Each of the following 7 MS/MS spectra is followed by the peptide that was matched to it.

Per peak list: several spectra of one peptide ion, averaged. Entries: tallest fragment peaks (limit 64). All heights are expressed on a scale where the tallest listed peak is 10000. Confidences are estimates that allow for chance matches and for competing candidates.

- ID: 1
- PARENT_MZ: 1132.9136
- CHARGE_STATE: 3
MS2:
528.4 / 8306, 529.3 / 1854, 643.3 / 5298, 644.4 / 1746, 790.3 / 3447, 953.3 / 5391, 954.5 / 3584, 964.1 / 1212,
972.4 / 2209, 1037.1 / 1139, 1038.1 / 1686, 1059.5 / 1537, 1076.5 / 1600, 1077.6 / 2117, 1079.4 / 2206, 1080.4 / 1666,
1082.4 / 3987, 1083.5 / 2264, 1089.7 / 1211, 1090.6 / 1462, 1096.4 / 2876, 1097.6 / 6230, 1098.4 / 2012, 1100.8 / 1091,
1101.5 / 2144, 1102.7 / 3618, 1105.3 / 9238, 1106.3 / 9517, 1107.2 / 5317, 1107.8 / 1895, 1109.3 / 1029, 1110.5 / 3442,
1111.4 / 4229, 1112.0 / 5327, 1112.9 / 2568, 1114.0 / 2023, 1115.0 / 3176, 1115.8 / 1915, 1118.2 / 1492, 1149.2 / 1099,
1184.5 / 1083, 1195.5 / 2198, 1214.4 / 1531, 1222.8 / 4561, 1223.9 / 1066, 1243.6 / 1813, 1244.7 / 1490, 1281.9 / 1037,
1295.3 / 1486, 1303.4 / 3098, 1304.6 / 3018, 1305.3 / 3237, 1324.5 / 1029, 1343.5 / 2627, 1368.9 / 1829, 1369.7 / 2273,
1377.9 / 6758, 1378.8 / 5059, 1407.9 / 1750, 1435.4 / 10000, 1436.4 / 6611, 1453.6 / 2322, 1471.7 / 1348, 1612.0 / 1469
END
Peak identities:
528.4 → y(5)
643.3 → y(6) +D
790.3 → y(7) +F
953.3 → y(8) +Y
1082.4 → y(9) +E
1195.5 → y(10) +I
1324.5 → y(11) +E
1471.7 → y(12) +F
1077.6 → y(18)++
1343.5 → y(23)++
1243.6 → b(12)
1037.1 → b(19)++
1101.5 → b(20)++ +E
1222.8 → b(22)++ +IE
1377.9 → b(24)++ +YF
1435.4 → b(25)++ +D
1612.0 → b(29)++
1118.2 → y(19)-H2O++
1149.2 → b(21)-H2O++
972.4 → y(16)++ or y(26)+++
1453.6 → b(14) or y(12)-H2O
529.3 → y(5) isotope
644.4 → y(6) isotope
1083.5 → y(9) isotope
1244.7 → b(12) isotope
Best match: IQQLTGAPHTPVPIPDFLFEIEYFDPANAR
Conf.: strong
Molecular formula: C159H234N38O45
Theoretical neutral mass: 3395.7190 Da
Cleavages seen: 11 of 29

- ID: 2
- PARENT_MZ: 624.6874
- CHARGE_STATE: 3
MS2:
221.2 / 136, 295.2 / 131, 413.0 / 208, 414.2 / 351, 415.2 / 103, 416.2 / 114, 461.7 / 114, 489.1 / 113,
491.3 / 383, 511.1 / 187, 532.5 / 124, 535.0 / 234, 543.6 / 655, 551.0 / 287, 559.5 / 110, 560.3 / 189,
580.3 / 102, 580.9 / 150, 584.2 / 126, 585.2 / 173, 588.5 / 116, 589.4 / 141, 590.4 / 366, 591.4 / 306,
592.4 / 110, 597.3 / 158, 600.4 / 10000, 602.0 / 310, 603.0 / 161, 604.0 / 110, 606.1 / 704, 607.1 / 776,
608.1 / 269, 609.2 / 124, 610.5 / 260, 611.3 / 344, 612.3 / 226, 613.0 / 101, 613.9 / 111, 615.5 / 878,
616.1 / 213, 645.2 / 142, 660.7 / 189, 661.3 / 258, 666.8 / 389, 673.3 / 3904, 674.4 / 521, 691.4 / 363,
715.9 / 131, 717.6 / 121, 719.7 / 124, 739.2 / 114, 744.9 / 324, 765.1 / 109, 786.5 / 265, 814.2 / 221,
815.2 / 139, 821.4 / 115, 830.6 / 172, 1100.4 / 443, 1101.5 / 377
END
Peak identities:
491.3 → y(5)
590.4 → y(6) +V
600.4 → y(12)++
673.3 → b(6)
786.5 → b(7) +L
691.4 → b(13)++
674.4 → b(6) isotope
Best match: LVLYAILPNGEVVGDTAK
Conf.: strong
Molecular formula: C86H142N20O26
Theoretical neutral mass: 1871.0404 Da
Cleavages seen: 4 of 17

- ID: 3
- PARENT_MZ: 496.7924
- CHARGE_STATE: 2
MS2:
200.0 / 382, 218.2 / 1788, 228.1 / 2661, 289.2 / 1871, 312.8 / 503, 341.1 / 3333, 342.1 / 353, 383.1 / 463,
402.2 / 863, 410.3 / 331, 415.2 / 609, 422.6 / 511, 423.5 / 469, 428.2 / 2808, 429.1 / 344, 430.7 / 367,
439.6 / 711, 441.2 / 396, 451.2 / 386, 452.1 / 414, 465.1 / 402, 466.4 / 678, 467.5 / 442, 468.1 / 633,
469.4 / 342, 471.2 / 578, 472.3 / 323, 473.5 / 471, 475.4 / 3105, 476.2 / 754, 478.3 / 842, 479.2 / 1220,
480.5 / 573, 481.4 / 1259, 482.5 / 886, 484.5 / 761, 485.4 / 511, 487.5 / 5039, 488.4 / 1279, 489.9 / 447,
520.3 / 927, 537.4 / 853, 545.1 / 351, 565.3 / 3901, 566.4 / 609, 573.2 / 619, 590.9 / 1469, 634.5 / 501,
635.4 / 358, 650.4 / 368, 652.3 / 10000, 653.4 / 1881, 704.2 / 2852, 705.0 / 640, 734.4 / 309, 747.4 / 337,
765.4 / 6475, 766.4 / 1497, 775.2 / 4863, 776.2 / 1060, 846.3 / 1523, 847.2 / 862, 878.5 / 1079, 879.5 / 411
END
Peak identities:
402.2 → y(4)
565.3 → y(5) +Y
652.3 → y(6) +S
765.4 → y(7) +I
228.1 → b(2) +LN
341.1 → b(3) +I
428.2 → b(4) +S
846.3 → b(8)
747.4 → y(7)-H2O
573.2 → b(5)-H2O
200.0 → a(2)
487.5 → precursor-H2O++
429.1 → b(4) isotope
566.4 → y(5) isotope
653.4 → y(6) isotope
766.4 → y(7) isotope
847.2 → b(8) isotope
Best match: LNISYAALK
Conf.: very strong
Molecular formula: C46H77N11O13
Theoretical neutral mass: 991.5702 Da
Cleavages seen: 5 of 8

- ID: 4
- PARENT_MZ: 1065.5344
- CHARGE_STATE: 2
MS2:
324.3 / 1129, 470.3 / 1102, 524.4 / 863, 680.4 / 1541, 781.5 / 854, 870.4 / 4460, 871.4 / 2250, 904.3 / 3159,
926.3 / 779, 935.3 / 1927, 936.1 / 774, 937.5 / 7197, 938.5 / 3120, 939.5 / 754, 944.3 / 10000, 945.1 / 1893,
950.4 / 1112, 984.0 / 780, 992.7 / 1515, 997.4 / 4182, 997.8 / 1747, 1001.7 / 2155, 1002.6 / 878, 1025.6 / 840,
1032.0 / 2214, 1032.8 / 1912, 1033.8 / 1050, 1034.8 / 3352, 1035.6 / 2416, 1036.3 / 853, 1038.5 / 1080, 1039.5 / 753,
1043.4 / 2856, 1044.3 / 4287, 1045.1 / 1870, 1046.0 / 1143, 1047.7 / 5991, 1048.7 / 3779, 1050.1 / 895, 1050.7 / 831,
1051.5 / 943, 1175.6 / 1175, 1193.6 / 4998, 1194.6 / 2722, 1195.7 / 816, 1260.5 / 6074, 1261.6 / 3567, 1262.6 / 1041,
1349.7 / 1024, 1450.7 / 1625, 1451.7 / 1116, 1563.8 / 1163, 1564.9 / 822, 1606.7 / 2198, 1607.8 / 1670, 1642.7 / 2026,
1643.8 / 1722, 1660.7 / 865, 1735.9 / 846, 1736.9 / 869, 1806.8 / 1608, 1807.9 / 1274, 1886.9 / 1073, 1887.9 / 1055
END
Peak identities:
470.3 → y(4)
870.4 → y(8)
1193.6 → y(11) +PPE
1349.7 → y(12) +R
1450.7 → y(13) +T
1606.7 → y(15) +GV
1735.9 → y(16) +E
1806.8 → y(17) +A
904.3 → y(17)++
997.4 → y(18)++ +W
324.3 → b(2) +HW
524.4 → b(4) +AE
680.4 → b(6) +GV
781.5 → b(7) +T
937.5 → b(8) +R
1260.5 → b(11) +PPE
1660.7 → b(15)
1886.9 → b(17) +PE
944.3 → b(17)++
992.7 → b(18)++ +P
1175.6 → y(11)-H2O
1642.7 → b(15)-H2O
871.4 → y(8) isotope
938.5 → b(8) isotope
1194.6 → y(11) isotope
1261.6 → b(11) isotope
1451.7 → y(13) isotope
1607.8 → y(15) isotope
1736.9 → y(16) isotope
1807.9 → y(17) isotope
1887.9 → b(17) isotope
Best match: HWAEGVTRPPEPTTTPEPK
Conf.: very strong
Molecular formula: C95H144N26O30
Theoretical neutral mass: 2129.0542 Da
Cleavages seen: 11 of 18

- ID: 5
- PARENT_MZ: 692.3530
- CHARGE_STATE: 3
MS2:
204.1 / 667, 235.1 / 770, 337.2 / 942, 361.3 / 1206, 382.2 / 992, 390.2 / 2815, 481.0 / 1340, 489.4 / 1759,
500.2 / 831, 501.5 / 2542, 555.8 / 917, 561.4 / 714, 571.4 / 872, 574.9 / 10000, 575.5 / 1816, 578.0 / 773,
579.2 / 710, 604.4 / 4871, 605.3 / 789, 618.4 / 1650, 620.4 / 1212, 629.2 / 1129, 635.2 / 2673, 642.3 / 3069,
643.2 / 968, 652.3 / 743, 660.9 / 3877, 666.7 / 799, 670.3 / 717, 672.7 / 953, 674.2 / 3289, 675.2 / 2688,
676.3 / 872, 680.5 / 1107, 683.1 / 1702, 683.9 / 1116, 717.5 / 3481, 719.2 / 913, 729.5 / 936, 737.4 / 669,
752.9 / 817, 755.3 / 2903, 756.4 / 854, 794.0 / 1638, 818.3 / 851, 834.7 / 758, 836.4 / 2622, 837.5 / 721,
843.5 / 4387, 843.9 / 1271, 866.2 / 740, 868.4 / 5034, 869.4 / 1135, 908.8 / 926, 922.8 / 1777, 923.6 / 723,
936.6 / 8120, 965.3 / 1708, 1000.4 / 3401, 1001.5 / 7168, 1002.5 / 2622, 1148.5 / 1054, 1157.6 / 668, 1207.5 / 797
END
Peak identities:
204.1 → y(2) +GK
390.2 → y(3) +W
489.4 → y(4) +V
618.4 → y(5) +E
836.4 → y(7) +FA
1207.5 → y(10) +NQE
604.4 → y(10)++
660.9 → y(11)++ +I
717.5 → y(12)++ +L
752.9 → y(13)++ +A
500.2 → b(4)
571.4 → b(5) +A
642.3 → b(6) +A
755.3 → b(7) +L
868.4 → b(8) +I
555.8 → b(10)++ +NQ
620.4 → b(11)++ +E
729.5 → b(13)++ +FA
794.0 → b(14)++ +E
843.5 → b(15)++ +V
936.6 → b(16)++ +W
737.4 → b(7)-H2O
965.3 → y(8) or b(17)++
643.2 → b(6) isotope
756.4 → b(7) isotope
837.5 → y(7) isotope
869.4 → b(8) isotope
Best match: LQEEAALINQEFAEVWGK
Conf.: very strong
Molecular formula: C94H143N23O30
Theoretical neutral mass: 2074.0371 Da
Cleavages seen: 11 of 17

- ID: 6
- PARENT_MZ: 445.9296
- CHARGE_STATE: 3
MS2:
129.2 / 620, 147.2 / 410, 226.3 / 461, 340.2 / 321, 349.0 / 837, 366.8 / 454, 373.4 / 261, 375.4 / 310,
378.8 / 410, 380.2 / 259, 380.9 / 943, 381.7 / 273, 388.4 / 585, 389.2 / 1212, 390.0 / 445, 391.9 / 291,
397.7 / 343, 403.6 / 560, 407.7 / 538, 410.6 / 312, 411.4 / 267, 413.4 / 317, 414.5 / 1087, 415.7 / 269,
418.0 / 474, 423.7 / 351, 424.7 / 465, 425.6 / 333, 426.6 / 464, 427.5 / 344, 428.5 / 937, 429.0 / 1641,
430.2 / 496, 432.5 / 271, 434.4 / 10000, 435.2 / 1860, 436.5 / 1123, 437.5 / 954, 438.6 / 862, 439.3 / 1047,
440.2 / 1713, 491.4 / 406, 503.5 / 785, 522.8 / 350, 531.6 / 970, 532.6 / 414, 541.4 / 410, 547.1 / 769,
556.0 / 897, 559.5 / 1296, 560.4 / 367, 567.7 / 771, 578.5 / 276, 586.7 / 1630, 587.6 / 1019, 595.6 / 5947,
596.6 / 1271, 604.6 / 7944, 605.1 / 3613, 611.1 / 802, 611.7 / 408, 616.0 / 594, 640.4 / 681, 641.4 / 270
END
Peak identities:
147.2 → y(1) +K
559.5 → y(5)
349.0 → y(6)++ +H
556.0 → y(10)++
604.6 → y(11)++ +P
226.3 → b(2) +KP
640.4 → b(6)
531.6 → b(10)++
595.6 → b(11)++ +K
389.2 → y(3) or b(7)++
440.2 → precursor-H2O+++
560.4 → y(5) isotope
641.4 → b(6) isotope
Best match: KPEATLHGLNKK
Conf.: very strong
Molecular formula: C59H102N18O17
Theoretical neutral mass: 1334.7670 Da
Cleavages seen: 6 of 11

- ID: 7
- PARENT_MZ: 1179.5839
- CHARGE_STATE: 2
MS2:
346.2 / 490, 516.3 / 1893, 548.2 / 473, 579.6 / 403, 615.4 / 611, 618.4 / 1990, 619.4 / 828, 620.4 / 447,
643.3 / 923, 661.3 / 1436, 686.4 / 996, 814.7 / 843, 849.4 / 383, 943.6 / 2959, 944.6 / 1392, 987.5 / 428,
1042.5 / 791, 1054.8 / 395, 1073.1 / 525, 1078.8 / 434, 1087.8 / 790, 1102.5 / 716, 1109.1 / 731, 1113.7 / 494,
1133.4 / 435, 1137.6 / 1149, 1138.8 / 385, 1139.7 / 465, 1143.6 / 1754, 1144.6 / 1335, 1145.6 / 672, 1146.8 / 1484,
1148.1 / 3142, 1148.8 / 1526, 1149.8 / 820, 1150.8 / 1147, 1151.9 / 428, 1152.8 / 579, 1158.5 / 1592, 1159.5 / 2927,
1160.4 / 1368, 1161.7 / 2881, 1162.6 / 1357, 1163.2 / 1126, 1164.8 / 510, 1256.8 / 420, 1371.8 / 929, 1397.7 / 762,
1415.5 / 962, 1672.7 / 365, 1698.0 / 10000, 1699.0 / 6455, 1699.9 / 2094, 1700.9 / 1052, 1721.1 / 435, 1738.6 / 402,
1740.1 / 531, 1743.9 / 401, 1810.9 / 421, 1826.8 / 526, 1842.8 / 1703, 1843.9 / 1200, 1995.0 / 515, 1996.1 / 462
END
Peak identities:
346.2 → y(3) +GNR
516.3 → y(5) +GI
615.4 → y(6) +V
686.4 → y(7) +A
943.6 → y(9) +EQ
1042.5 → y(10) +V
1143.6 → y(11) +T
1256.8 → y(12) +I
1371.8 → y(13) +D
1698.0 → y(16) +PND
849.4 → y(16)++
1810.9 → y(17) +I
1087.8 → y(20)++ +SM(ox)E
548.2 → b(5)
661.3 → b(6) +I
987.5 → b(9) +PND
1102.5 → b(10) +D
1672.7 → b(15)
1743.9 → b(16) +A
1842.8 → b(17) +V
643.3 → b(6)-H2O
1397.7 → b(13)-H2O
1995.0 → b(19)-H2O
944.6 → y(9) isotope
1144.6 → y(11) isotope
1699.0 → y(16) isotope
1843.9 → b(17) isotope
Best match: IASM(ox)EIPNDDITVEQAVGIGNR
Conf.: very strong
Molecular formula: C98H164N28O37S
Theoretical neutral mass: 2357.1533 Da
Cleavages seen: 12 of 21

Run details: This one is from Rattus norvegicus. Tandem mass spectra were obtained by CID. Fragment m/z values are accurate only to about 0.5.